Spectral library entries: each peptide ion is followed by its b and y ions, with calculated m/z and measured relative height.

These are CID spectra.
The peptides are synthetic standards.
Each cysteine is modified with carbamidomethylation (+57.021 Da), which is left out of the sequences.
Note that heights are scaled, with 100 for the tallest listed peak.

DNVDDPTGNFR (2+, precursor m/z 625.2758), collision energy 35
- {691.352, 100} y6
- {921.406, 95} y8
- {559.199, 46} b5
- {806.379, 42} y7
- {230.077, 35} b2
- {329.146, 25} b3
- {1020.474, 20} y9
- {444.173, 18} b4
- {493.252, 17} y4
- {322.187, 14} y2
- {510.741, 13} y9^2+
- {928.364, 11} b9
- {757.300, 9} b7
- {436.230, 6} y3
- {594.299, 5} y5
- {1075.433, 4} b10
- {567.762, 3} y10^2+
- {814.321, 2} b8
- {656.252, 1} b6

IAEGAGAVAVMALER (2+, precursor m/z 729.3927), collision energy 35
- {789.429, 100} y7
- {888.497, 69} y8
- {1016.556, 66} y10
- {619.323, 43} y5
- {669.357, 35} b8
- {488.283, 32} y4
- {718.392, 28} y6
- {839.462, 19} b10
- {970.503, 19} b11
- {637.332, 18} y13^2+
- {959.534, 18} y9
- {1144.614, 17} y12
- {570.288, 16} b7
- {417.246, 12} y3
- {740.394, 11} b9
- {1041.540, 10} b12
- {1087.593, 8} y11
- {442.230, 7} b5
- {304.162, 6} y2
- {1154.624, 6} b13
- {672.851, 5} y14^2+
- {499.251, 4} b6
- {1273.657, 4} y13
- {1283.666, 4} b14
- {314.171, 2} b3
- {371.193, 2} b4

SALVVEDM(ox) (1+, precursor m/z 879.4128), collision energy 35
- {714.367, 100} b7
- {509.191, 60} y4
- {470.297, 41} b5
- {599.340, 39} b6
- {608.260, 19} y5
- {721.344, 19} y6
- {371.229, 16} b4
- {410.123, 14} y3
- {281.080, 5} y2
- {272.160, 4} b3
- {792.381, 3} y7

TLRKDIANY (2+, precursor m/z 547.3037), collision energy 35
- {798.483, 100} b7
- {456.767, 72} b8^2+
- {399.745, 56} b7^2+
- {727.446, 45} b6
- {614.362, 33} b5
- {296.124, 30} y2
- {371.240, 12} b3
- {480.245, 12} y4
- {499.335, 12} b4
- {182.081, 10} y1
- {723.367, 9} y6
- {367.161, 8} y3
- {912.526, 8} b8
- {215.139, 6} b2
- {250.171, 6} b4^2+
- {440.238, 5} y7^2+
- {879.468, 5} y7
- {364.227, 3} b6^2+
- {496.780, 3} y8^2+
- {595.272, 1} y5

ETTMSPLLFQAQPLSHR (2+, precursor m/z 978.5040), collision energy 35
- {609.347, 100} y5
- {1083.569, 86} y9
- {1406.790, 69} y12
- {936.501, 54} y8
- {703.899, 45} y12^2+
- {808.442, 37} y7
- {1196.653, 32} y10
- {737.405, 30} y6
- {1493.822, 18} y13
- {747.415, 17} y13^2+
- {863.459, 16} y15^2+
- {1347.661, 14} b12
- {399.210, 11} y3
- {812.935, 10} y14^2+
- {1020.507, 9} b9
- {1148.566, 9} b10
- {913.983, 8} y16^2+
- {1219.603, 8} b11
- {873.439, 7} b8
- {1309.738, 7} y11
- {598.830, 6} y10^2+
- {1781.889, 5} b16
- {512.294, 4} y4
- {760.355, 4} b7
- {891.448, 4} b16^2+
- {312.178, 3} y2
- {542.288, 3} y9^2+
- {550.218, 3} b5
- {1557.798, 3} b14
- {1644.830, 2} b15
- {463.186, 1} b4
- {655.372, 1} y11^2+
- {1624.863, 1} y14

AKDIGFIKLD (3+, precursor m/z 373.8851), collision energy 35
- {318.192, 100} y5^2+
- {488.308, 93} y4
- {485.272, 33} b5
- {244.658, 28} y4^2+
- {632.340, 21} b6
- {316.674, 18} b6^2+
- {635.376, 18} y5
- {428.250, 17} b4
- {346.703, 12} y6^2+
- {524.805, 10} y9^2+
- {493.805, 9} b9^2+
- {243.140, 6} b5^2+
- {200.139, 5} b2
- {247.129, 4} y2
- {134.045, 2} y1
- {692.398, 2} y6
- {315.166, 1} b3
- {460.758, 1} y8^2+

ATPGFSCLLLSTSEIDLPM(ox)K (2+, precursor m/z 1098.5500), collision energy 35
- {1012.508, 100} y18^2+
- {1136.550, 25} y10
- {1805.899, 17} b17
- {1060.550, 14} b10
- {1249.634, 14} y11
- {391.201, 13} y3
- {948.471, 9} y8
- {1049.518, 9} y9
- {504.285, 7} y4
- {947.466, 7} b9
- {619.312, 6} y5
- {1362.719, 6} y12
- {1692.815, 6} b16
- {1577.788, 5} b15
- {861.439, 4} y7
- {732.396, 3} y6
- {1147.582, 3} b11
- {1722.865, 3} y15
- {834.381, 2} b8
- {1248.629, 2} b12
- {1464.704, 2} b14
- {1475.803, 2} y13
- {1635.833, 2} y14
- {327.166, 1} b4

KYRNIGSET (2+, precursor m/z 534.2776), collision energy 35
- {474.749, 100} b8^2+
- {939.453, 18} y8
- {675.394, 14} b5
- {410.227, 8} b7^2+
- {732.415, 8} b6
- {776.390, 8} y7
- {448.267, 7} b3
- {819.447, 5} b7
- {948.490, 5} b8
- {393.162, 4} y4
- {249.108, 2} y2
- {388.698, 2} y7^2+
- {562.310, 2} b4
- {336.140, 1} y3
- {366.711, 1} b6^2+
- {506.246, 1} y5
- {620.289, 1} y6

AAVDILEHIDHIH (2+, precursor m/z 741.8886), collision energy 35
- {1327.700, 100} b12
- {1077.557, 52} b10
- {664.354, 47} b12^2+
- {771.390, 39} y6
- {1214.616, 35} b11
- {962.531, 33} b9
- {1013.516, 33} y8
- {607.812, 28} b11^2+
- {900.432, 25} y7
- {849.446, 23} b8
- {634.331, 20} y5
- {670.852, 19} y11^2+
- {470.261, 18} b5
- {706.370, 18} y12^2+
- {521.247, 14} y4
- {621.317, 14} y10^2+
- {712.388, 14} b7
- {406.220, 13} y3
- {563.804, 11} y9^2+
- {1126.600, 9} y9
- {357.177, 8} b4
- {269.161, 7} y2
- {583.345, 6} b6
- {425.227, 4} b8^2+
- {386.198, 3} y6^2+

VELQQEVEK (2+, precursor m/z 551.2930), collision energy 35
- {873.468, 100} y7
- {229.118, 42} b2
- {437.237, 41} y7^2+
- {760.384, 37} y6
- {632.325, 32} y5
- {504.266, 12} y4
- {342.202, 11} b3
- {955.473, 9} b8
- {375.224, 7} y3
- {470.261, 7} b4
- {826.430, 7} b7
- {1002.510, 7} y8
- {276.155, 6} y2
- {501.759, 5} y8^2+
- {598.320, 5} b5
- {727.362, 5} b6
- {380.695, 1} y6^2+